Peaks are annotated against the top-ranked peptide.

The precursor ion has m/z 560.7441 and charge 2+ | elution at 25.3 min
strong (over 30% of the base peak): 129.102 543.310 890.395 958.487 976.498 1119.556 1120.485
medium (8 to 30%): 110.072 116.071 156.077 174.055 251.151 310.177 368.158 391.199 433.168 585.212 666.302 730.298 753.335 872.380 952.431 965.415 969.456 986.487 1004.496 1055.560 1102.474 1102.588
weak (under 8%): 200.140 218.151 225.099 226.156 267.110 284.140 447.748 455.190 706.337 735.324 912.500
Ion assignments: H immonium = 110.072; y1+ = 156.077; y2-H2O+ = 267.110; b3+ = 368.158; b4+ = 455.190; y5+ = 666.302; y6-H2O+ = 735.324; y6+ = 753.335; y7-H2O+ = 872.380; y7+ = 890.395; b8+ = 965.415; precursor+ = 1120.485
First choice: TEHSPFHEH
Estimated probability: 99%
PTMs: none | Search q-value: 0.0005 | Protein match: Hsp70-binding protein 1 (HSPBP1, Q9NZL4) | Location: 283-291 | Organism: Homo sapiens | Neutral mass: 1119.474 Da | Order not shown by the fragments: T1-E2, P5-E8

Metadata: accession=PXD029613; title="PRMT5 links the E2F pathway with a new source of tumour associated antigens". Species: Homo sapiens. Experimental condition: strain: HCT116; material: colon cancer cells. Peptides analyzed as is, no protease digest. Instrument = Orbitrap Fusion Lumos.